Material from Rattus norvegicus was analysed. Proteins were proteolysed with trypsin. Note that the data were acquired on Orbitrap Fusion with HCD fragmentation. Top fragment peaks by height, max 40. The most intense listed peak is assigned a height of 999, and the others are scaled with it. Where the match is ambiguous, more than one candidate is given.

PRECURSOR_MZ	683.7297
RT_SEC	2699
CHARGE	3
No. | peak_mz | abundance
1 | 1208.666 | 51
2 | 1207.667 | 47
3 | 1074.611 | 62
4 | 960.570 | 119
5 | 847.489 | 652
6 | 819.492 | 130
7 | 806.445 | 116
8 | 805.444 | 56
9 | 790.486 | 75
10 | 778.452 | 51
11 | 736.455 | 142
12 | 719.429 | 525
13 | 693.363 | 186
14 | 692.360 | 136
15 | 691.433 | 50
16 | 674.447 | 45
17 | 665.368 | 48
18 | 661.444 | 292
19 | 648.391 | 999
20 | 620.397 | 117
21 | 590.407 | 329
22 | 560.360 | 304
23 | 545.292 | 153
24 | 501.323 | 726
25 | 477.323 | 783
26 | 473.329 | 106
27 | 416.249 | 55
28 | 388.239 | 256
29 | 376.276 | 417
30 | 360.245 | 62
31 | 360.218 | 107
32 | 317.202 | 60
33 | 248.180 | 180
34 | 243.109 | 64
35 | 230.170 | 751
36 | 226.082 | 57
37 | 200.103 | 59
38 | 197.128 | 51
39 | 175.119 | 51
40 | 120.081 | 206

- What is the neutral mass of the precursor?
  First m/z − 1.00728, then × 3: 2048.167 Da.

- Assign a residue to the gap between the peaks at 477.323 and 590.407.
  The spacing comes out at 113.084. That corresponds to leucine or isoleucine (L/I), residue mass 113.084.

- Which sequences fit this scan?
  (+229.16)-SALFAQLNQGEAITK(+229.16)
Match confidence: 0.99

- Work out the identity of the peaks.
  376.276 y1, 477.323 y2, 590.407 y3, 661.444 y4, 790.486 y5, 317.202 b1, 388.239 b2, 501.323 b3, 648.391 b4, 719.429 b5, 847.489 b6, 960.570 b7, 1074.611 b8, 360.245 a2, 473.329 a3, 620.397 a4, 691.433 a5, 819.492 a6, 200.103 int(AQ), 243.109 int(NQ), 120.081 F immonium, 230.170 intact tag

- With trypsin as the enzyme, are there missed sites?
  No site was missed.

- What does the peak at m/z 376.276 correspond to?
  m/z 376.276 is labelled y1, which refers to the last residue (K), charge 1+.